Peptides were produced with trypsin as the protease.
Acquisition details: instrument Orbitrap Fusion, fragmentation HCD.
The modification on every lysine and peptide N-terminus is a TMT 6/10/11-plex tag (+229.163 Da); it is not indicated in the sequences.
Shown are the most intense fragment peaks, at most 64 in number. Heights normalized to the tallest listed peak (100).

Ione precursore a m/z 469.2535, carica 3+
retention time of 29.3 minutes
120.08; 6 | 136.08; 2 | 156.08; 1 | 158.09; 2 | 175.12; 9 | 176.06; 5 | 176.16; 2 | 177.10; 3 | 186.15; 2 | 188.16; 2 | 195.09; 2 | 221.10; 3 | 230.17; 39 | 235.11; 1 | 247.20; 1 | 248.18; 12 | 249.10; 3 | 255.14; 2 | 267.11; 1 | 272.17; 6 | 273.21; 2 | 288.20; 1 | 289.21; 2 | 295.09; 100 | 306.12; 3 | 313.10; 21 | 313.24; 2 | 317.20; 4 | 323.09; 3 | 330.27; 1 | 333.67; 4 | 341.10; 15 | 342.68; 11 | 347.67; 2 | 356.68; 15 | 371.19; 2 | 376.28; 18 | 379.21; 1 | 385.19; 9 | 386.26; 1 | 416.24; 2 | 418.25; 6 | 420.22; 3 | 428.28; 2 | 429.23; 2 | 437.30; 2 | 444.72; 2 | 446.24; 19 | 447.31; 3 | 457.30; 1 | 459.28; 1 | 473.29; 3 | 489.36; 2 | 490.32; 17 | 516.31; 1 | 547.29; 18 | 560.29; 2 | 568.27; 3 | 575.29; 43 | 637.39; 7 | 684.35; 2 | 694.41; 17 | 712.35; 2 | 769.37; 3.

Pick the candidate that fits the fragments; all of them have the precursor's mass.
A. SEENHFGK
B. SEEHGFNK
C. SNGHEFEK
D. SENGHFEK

B; SEEHGFNK.

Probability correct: 0.99
Assigned peaks: 120.08 = imm F; 230.17 = cleaved tag; 289.21 = a(1); 317.20 = b(1); 347.67 = b(4)-H2O^2; 356.68 = b(4)^2; 376.28 = y(1); 385.19 = b(5)^2; 416.24 = y(5)^2; 418.25 = a(2); 446.24 = b(2); 473.29 = y(2)-NH3; 490.32 = y(2); 547.29 = a(3); 575.29 = b(3); 637.39 = y(3); 684.35 = a(4); 694.41 = y(4); 712.35 = b(4); 769.37 = b(5)